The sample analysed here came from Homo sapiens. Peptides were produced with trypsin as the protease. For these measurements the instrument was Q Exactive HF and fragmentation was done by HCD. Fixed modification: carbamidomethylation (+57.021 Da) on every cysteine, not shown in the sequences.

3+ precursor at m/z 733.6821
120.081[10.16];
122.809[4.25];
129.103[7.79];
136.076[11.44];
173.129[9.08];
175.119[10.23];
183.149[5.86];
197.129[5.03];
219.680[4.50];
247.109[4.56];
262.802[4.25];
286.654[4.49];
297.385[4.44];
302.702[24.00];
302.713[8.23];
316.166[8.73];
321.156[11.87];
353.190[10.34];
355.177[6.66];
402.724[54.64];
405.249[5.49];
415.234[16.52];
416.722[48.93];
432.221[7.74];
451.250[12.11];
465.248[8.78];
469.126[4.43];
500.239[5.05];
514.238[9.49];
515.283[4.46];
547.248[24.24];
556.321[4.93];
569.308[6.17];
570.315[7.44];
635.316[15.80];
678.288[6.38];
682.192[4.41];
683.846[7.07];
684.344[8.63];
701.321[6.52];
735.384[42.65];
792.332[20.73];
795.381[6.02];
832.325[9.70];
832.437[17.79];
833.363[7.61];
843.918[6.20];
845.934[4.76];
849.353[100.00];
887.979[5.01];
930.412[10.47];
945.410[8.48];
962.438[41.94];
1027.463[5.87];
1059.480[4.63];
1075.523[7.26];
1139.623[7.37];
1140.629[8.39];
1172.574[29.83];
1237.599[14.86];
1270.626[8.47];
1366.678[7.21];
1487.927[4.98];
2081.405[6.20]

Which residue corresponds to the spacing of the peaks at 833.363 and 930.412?
The spacing comes out at 97.049. That corresponds to proline (P), residue mass 97.053.

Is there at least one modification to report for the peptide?
Yes - phosphorylation on S8.

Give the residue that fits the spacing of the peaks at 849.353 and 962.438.
The residue mass of leucine or isoleucine (L/I) is 113.084, which matches the gap of 113.085.

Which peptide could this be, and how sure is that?
VPFAPGPS[Phospho]PPPLLGNMDQER (confident, 98%)

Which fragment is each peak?
* 175.119 = y1
* 432.221 = y3
* 547.248 = y4
* 678.288 = y5
* 792.332 = y6
* 849.353 = y7
* 962.438 = y8
* 1075.523 = y9
* 1172.574 = y10
* 635.316 = y11++
* 1366.678 = y12
* 683.846 = y12++
* 197.129 = b2
* 415.234 = b4
* 569.308 = b6
* 833.363 = b8
* 930.412 = b9
* 1027.463 = b10
* 1237.599 = b12
* 832.325 = y7-NH3
* 945.410 = y8-NH3
* 843.918 = y16-H3PO4++
* 735.384 = b8-H3PO4
* 832.437 = b9-H3PO4
* 1139.623 = b12-H3PO4
* 316.166 = int(PFA)
* 405.249 = int(PPPL)
* 120.081 = imm F
* 684.344 = y12++ isotope
* 1140.629 = b12-H3PO4 isotope

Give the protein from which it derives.
GRB10-interacting GYF protein 1 (GIGYF1, O75420), residues 531 to 550.

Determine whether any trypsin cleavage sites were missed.
None.

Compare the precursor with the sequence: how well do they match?
The m/z should be 733.6817 in theory, so the error is +0.6 ppm.

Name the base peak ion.
m/z 849.353 = y7; the last 7 residues (GNMDQER), charge 1+.